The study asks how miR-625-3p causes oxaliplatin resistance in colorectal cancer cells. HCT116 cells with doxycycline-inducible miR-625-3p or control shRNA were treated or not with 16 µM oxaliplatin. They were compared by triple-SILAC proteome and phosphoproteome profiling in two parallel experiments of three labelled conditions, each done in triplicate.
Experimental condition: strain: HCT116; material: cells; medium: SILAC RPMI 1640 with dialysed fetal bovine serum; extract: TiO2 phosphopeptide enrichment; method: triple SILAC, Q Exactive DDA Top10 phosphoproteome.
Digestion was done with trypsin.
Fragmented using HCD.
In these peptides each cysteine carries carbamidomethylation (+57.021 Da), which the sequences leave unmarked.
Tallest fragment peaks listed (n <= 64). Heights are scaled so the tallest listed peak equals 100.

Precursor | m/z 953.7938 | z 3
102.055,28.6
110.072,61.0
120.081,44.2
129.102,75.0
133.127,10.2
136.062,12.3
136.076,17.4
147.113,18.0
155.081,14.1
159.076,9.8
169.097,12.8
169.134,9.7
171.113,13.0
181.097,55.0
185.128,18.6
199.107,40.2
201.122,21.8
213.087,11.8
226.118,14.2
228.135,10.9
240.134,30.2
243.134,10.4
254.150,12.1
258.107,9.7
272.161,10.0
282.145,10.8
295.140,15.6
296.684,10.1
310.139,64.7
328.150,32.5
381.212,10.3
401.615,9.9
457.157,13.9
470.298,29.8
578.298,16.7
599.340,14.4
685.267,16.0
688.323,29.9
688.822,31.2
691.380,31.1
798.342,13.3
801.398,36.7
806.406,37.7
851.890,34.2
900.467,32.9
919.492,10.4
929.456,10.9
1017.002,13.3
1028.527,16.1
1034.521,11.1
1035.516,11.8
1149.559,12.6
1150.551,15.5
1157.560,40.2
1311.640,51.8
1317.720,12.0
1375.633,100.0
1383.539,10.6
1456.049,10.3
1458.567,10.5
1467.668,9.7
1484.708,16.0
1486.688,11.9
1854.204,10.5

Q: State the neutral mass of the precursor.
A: It comes to 2858.360 Da, via (m/z − 1.00728) × 3.

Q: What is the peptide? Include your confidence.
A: DLKIESDVQEPTEPEDDLDIM[Oxidation]LGNK
Posterior probability: 0.99

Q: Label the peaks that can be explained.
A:
102.055  immonium E
129.102  y1-18
147.113  y1
201.122  a2
310.139  internal-EPT-18
328.150  internal-EPT
457.157  internal-PEDD
470.298  b4
578.298  y5
599.340  b5
685.267  internal-PEDDLD
688.323  y12(2+)
688.822  y12(2+) M+1
691.380  y6
801.398  b7
806.406  y7
851.890  y15(2+)
900.467  b8
919.492  y8
1028.527  b9
1034.521  y9
1035.516  y9 M+1
1157.560  b10
1311.640  y12-64
1375.633  y12
1467.668  b13-17
1484.708  b13
1486.688  y13-18

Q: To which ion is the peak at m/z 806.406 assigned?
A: That peak, m/z 806.406, is y7: the last 7 residues (DIMLGNK), charge 1+.

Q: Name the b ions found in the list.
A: b4, b5, b7, b8, b9, b10 and b13.

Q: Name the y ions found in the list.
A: y1, y5, y6, y7, y8, y9, y12 and y15.